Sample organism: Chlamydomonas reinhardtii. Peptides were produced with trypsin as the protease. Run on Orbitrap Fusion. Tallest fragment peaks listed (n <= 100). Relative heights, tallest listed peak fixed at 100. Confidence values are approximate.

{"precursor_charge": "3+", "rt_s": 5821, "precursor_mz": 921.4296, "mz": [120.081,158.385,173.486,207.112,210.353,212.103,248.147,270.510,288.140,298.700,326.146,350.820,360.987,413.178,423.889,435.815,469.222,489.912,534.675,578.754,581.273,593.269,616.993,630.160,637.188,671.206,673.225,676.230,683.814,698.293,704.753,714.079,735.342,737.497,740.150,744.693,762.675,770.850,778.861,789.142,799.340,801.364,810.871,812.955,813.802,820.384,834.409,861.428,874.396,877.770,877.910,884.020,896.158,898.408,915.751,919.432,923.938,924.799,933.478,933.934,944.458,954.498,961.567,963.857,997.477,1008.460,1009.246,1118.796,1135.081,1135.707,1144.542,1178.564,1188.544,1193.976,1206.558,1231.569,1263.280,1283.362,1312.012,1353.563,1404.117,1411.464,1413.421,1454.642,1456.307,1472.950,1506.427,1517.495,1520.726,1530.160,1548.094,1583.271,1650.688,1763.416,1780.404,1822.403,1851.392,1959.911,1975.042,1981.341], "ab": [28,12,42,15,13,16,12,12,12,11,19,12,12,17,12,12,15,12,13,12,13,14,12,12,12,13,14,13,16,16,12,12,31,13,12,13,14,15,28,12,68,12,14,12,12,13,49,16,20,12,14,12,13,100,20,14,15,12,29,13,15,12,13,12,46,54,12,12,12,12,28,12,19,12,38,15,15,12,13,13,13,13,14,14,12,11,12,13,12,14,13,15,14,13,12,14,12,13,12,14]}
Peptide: FSQTFHLM(ox)PTPNNSFVVTNDM(ox)FR
Posterior probability: 90%
Lower-ranked matches: nothing close
Calculated mass: 2761.2629 Da
Bond coverage: 10 of 22
Protein match: Uncharacterized protein (CHLRE_07g316000v5, A8I6D1)
Residues the ladder does not order: F1-L7, P9-T10, P11-N13, N19-D20, M21-R23
Assignments: 469.222 y3+ | 698.293 y5+ | 799.340 y6+ | 898.408 y7+ | 997.477 y8+ | 1144.542 y9+ | 1231.569 y10+ | 778.861 y13++ | 877.910 y15++ | 861.428 b7+ | 1008.460 b8+ | 1206.558 b10+ | 735.342 y6-CH4SO+ | 834.409 y7-CH4SO+ | 933.478 y8-CH4SO+ | 820.384 y14-H2O++ | 593.269 b5-H2O+ | 944.458 b8-CH4SO+ | 1188.544 b10-H2O+ | 874.396 b15-H2O++ | 923.938 b16-H2O++ | 207.112 a2+ | 1178.564 a10+ | 915.751 p-NH3+++ | 326.146 PNN internal | 413.178 PNNS internal | 120.081 Imm-F